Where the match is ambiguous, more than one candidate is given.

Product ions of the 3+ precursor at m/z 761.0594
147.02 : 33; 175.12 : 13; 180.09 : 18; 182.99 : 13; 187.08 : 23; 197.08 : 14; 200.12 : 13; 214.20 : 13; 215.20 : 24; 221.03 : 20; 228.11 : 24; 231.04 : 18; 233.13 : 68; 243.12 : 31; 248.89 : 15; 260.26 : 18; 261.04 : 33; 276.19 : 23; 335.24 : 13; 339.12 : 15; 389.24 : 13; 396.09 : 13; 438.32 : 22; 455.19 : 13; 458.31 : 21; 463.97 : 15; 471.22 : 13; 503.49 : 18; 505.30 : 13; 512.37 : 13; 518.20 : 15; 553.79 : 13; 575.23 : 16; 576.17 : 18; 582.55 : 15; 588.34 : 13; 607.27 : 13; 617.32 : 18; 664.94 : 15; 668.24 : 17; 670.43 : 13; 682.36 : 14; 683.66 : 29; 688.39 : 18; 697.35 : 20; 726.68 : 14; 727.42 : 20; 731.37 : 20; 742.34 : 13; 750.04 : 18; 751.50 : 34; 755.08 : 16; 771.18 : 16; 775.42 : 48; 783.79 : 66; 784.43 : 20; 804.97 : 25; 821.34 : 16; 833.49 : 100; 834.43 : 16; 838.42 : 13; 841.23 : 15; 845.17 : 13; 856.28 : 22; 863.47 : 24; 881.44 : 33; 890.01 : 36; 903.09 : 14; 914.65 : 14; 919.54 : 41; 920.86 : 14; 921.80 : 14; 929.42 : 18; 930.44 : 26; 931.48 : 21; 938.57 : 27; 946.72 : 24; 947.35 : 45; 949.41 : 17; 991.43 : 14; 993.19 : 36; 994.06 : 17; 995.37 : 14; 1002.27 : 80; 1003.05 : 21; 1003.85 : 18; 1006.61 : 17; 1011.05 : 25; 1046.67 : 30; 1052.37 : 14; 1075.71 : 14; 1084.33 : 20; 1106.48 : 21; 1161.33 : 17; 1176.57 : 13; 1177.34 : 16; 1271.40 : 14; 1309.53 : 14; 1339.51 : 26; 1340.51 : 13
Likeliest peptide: LFQNIVNLYEQHNYSSALK
Confidence: secure
Modified residues: none | Elemental formula: C104H157N27O31 | Theoretical neutral mass: 2280.1539 Da | Precursor mass error: +1.1 ppm | Intensity explained: 30% | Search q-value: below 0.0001 | Species: Filifactor alocis | Neutral mass: 2280.156 Da
Ion assignments: 833.49 y14++; 233.13 a2; 783.79 y13++; 947.35 y16++; 919.54 y8; 890.01 y15++; 261.04 b2; 147.02 y1; 243.12 b2-H2O or y2-NH3; 1339.51 y11; 1011.05 y17++; 697.35 b6-H2O; 260.26 y2; 668.24 y6; 755.08 prec-H2O+++; 726.68 y12++; 505.30 y5; 389.24 b3; 1340.51 y11 iso1; 1176.57 y10; 670.43 y11++

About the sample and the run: The analysed material came from Filifactor alocis. Proteins were cut into peptides with trypsin. Instrument and fragmentation method: Orbitrap Fusion, HCD. Fragment m/z values are accurate only to about 0.5.